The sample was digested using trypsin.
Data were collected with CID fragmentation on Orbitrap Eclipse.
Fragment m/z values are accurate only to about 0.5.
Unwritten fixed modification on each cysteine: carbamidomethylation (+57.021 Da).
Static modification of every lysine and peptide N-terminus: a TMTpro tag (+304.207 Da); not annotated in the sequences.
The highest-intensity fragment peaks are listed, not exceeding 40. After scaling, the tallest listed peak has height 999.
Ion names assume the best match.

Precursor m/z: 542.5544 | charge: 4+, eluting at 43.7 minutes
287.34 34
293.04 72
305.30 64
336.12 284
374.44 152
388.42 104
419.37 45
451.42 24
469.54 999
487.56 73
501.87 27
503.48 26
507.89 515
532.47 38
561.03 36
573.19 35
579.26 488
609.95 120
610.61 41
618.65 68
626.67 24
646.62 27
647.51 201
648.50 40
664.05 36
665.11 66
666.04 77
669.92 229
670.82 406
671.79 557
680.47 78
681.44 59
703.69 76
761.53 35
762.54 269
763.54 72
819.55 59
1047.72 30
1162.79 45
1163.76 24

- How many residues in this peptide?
  Peptide length = 13 residues.

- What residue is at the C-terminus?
  The residue is lysine (K).

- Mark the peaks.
  y1: 451.42
y5²⁺: 503.48
y6²⁺: 561.03
y6³⁺: 374.44
y7²⁺: 618.65
y9³⁺: 469.54
y10³⁺: 507.89
b1: 419.37
b2: 532.47
b3: 647.51
b4: 762.54
b5: 819.55
b7: 1047.72
b8: 1162.79
b9²⁺: 646.62
y8-H2O²⁺: 666.04
b3 isotope: 648.50
b4 isotope: 763.54
b8 isotope: 1163.76

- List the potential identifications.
  NLDDGIDDERLRK (very high, 99%)

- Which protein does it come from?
  Polyadenylate-binding protein 1 (PABPC1, P11940), residues 300 to 312; the same sequence is also encoded elsewhere (other genes: 1).

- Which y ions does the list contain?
  y1, y5, y6, y7, y9 and y10.